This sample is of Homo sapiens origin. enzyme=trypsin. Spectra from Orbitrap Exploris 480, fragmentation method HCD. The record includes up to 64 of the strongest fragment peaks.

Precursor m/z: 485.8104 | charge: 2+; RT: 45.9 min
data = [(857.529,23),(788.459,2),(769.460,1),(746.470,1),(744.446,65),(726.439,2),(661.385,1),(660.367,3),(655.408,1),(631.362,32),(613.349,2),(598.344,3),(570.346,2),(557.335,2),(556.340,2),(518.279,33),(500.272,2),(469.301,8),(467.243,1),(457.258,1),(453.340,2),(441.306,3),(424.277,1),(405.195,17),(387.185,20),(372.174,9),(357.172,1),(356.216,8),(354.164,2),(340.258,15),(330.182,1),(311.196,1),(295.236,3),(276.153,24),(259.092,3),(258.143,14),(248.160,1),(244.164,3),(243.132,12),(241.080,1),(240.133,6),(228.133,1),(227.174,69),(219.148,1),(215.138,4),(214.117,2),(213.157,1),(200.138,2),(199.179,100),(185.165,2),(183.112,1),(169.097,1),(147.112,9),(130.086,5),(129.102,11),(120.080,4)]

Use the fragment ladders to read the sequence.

With a charge of 2+, the precursor at m/z 485.8104 amounts to 969.606 Da as a neutral molecule.

We read the y series from the C-terminus, starting from water plus a proton (19.018):
y1 147.112: +128.094 = K
y2 276.153: +129.041 = E
y3 405.195: +129.042 = E
y4 518.279: +113.084 = L/I
y5 631.362: +113.083 = L/I
y6 744.446: +113.084 = L/I
y7 857.529: +113.083 = L/I
Last y -> MH+ (whole peptide): 113.08 = L/I

b series | from N-terminus | start H+ (1.007):
b2 227.174: +226.167 = perhaps L/I + L/I
b3 340.258: +113.084 = L/I
b4 453.340: +113.082 = L/I

matched_peptide = ILLLLEEK; calculated_mass = 969.611 Da. Telling L from I takes more than these masses.

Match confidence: 99%
Fragment ions: [(129.102, "y1-H2O"), (130.086, "y1-NH3"), (147.112, "y1"), (199.179, "a2"), (215.138, "internal LE-CO"), (227.174, "b2"), (241.080, "internal EE-H2O"), (243.132, "internal LE"), (258.143, "y2-H2O"), (259.092, "internal EE"), (276.153, "y2"), (340.258, "b3"), (354.164, "internal LEE-H2O"), (356.216, "internal LLE"), (372.174, "internal LEE"), (387.185, "y3-H2O"), (405.195, "y3"), (453.340, "b4"), (469.301, "internal LLLE"), (500.272, "y4-H2O"), (518.279, "y4"), (613.349, "y5-H2O"), (631.362, "y5"), (726.439, "y6-H2O"), (744.446, "y6"), (857.529, "y7")]